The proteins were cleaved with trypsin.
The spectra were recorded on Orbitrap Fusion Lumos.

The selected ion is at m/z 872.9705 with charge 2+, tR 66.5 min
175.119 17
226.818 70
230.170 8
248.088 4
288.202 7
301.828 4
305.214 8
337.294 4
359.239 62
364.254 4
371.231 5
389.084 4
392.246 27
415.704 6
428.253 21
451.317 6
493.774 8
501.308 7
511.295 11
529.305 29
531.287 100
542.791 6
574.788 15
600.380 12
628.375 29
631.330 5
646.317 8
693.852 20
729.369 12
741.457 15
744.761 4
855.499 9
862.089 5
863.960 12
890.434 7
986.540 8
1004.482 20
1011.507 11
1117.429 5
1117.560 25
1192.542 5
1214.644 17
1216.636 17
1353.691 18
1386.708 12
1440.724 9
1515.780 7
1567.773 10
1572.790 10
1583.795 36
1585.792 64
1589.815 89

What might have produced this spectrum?
[TMTpro]-SHVINMLDGDALR (confidence 99%)

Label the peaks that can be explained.
y1 175.12
y2 288.20
cleaved tag 305.21
y3 359.24
a1 364.25
b1 392.25
b6^2 493.77
a2 501.31
b2-H2O 511.30
b2 529.31
y5 531.29
a3 600.38
b3 628.38
y6 646.32
b10^2 693.85
b11^2 729.37
b4 741.46
b5 855.50
precursor-H2O^2 863.96
y8 890.43
b6 986.54
y9 1004.48
y10 1117.56
b8 1214.64
y11 1216.64
y12 1353.69
b10 1386.71